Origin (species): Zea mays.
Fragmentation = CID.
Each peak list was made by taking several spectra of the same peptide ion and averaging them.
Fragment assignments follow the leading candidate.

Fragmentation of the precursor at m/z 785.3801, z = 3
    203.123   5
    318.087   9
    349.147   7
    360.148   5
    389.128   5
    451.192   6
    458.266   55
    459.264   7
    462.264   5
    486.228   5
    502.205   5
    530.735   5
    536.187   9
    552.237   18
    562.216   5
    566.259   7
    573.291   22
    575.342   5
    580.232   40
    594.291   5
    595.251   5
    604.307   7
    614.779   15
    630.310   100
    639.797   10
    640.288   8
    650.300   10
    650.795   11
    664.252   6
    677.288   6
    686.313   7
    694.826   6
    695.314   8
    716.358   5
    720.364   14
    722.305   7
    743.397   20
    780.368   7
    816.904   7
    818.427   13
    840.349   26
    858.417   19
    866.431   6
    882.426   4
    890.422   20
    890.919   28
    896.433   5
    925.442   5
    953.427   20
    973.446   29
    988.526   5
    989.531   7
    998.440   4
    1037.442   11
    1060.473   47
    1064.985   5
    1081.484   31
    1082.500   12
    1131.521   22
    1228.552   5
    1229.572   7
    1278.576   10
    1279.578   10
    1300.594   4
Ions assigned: 462.264: y4; 575.342: y5; 722.305: b6; 816.904: y16++; 818.427: y7; 866.431: y17++; 988.526: y9
Likeliest peptide: GYSWEVTTAEGGQGLNELLSSR
Estimated confidence: fairly high, 90%
Modified residues: none; Stretches of unproven order: G1-E5, T7-Q13, G14-L15, N16-E17, L19-R22